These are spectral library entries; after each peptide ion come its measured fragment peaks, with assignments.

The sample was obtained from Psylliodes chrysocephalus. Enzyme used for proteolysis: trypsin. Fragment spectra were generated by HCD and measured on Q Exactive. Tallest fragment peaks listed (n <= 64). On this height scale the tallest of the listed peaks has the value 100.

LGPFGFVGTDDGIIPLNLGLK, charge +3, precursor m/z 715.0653
183.149	5	IP-CO internal
211.144	3	IP internal
217.132	2	?
228.134	2	LN internal
268.165	1	b3
285.156	2	NLG internal
288.083	1	DDG internal
302.149	2	GPF internal
317.218	3	y3
325.187	9	PLN internal
373.172	1	VGTD internal
377.744	38	y7 2+
387.241	2	a4
389.130	2	GTDD internal
398.240	1	LNLG internal
410.275	2	?
415.232	2	b4
421.232	1	?
430.302	5	y4
434.288	6	y8 2+
438.270	4	IPLN internal
446.151	3	?
449.218	2	PFGF internal
467.300	1	?
472.257	1	b5
478.262	4	?
495.291	4	PLNLG internal
506.240	2	?
513.230	2	?
527.316	2	y5-NH3
531.243	2	?
544.346	10	y5
548.288	2	PFGFV internal
577.319	1	?
580.383	3	?
591.343	5	?
605.309	4	PFGFVG internal
608.377	5	PLNLGL internal
619.323	6	b6
626.387	1	?
657.429	8	y6
673.369	1	?
687.386	1	?
690.395	3	a7
700.381	2	b7-H2O
718.390	8	b7
736.476	2	?
737.462	2	y7-NH3
754.482	100	y7
775.414	2	b8
786.451	1	?
858.448	1	b9-H2O
867.566	20	y8
991.482	2	b10
993.433	1	?
1088.500	2	b11-H2O
1106.515	2	b11
1127.510	1	?
1135.545	1	a12
1145.524	8	b12-H2O
1163.535	13	b12
1248.620	3	a13
1258.607	6	b13-H2O
1276.618	11	b13
How sure: 0.99

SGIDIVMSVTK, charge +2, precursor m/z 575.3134
84.081	3	K-NH3 immonium
86.097	100	L/I immonium
117.066	2	a2
120.081	8	?
129.102	12	y1-H2O
130.086	3	y1-NH3
136.076	7	?
143.118	4	GI-CO internal
145.061	6	b2
147.113	7	y1
157.134	7	?
159.091	3	?
171.113	3	GI internal
171.149	10	?
173.129	2	VT-CO internal
175.119	4	?
183.055	3	?
185.129	7	?
185.165	14	IV-CO internal
187.144	4	?
199.146	4	?
199.180	12	?
201.123	13	VT internal
213.124	3	?
213.160	8	IV internal
215.139	2	?
221.128	3	?
226.119	2	?
227.175	6	?
229.118	14	ID internal
230.150	5	a3
244.131	3	?
248.161	12	y2
249.123	4	?
258.144	11	b3
263.141	2	?
286.140	5	GID internal
300.139	2	?
314.208	5	?
315.167	2	?
327.133	3	?
328.186	7	DIV internal
342.202	3	IDI internal
347.229	4	y3
355.161	5	b4-H2O
373.172	24	b4
390.210	2	?
434.261	11	y4
458.262	5	a5
486.256	4	b5
528.250	3	?
546.260	2	?
550.289	2	?
565.301	15	y5
629.328	5	?
664.370	28	y6
750.910	2	?
777.455	12	y7
778.478	4	?
857.430	3	?
858.423	3	?
892.481	28	y8
952.478	3	?
1115.610	6	?
How sure: 0.99

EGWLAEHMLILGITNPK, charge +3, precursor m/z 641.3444
136.075	6	?
143.118	6	LG-CO internal
147.113	7	y1
159.091	49	W immonium
169.061	5	b2-H2O
171.113	5	LG internal
175.120	5	?
185.129	8	LA internal
187.087	12	?
197.129	7	IT-H2O internal
199.180	10	?
215.139	32	IT internal
226.156	8	y2-H2O
231.117	9	?
243.134	19	?
244.165	39	y2
267.109	6	EH internal
296.161	17	LAE-H2O internal
298.211	6	?
314.171	31	LAE internal
338.145	12	AEH internal
341.182	7	y3-NH3
345.202	6	?
355.138	16	b3-H2O
358.209	14	y3
371.215	12	?
371.723	6	y7 2+
373.151	9	b3
381.249	8	?
399.262	8	?
409.245	10	?
427.256	21	?
440.227	5	?
459.257	22	y4
468.226	6	b4-H2O
469.181	7	?
520.248	8	?
554.276	5	?
572.339	14	y5
582.269	12	?
618.860	9	y11 2+
629.361	91	y6
695.357	9	?
701.382	5	?
718.901	13	y13 2+
741.426	100	?
742.438	85	y7
775.440	15	y14 2+
805.364	16	b7-H2O
808.438	7	?
823.372	5	b7
854.513	27	?
855.522	33	y8
936.403	19	b8-H2O
954.403	10	b8
967.597	12	?
968.608	21	y9
1038.633	22	?
1039.650	11	?
1049.486	26	b9-H2O
1067.495	17	b9
1099.656	9	y10
1162.568	10	b10-H2O
1180.579	7	b10
How sure: 0.99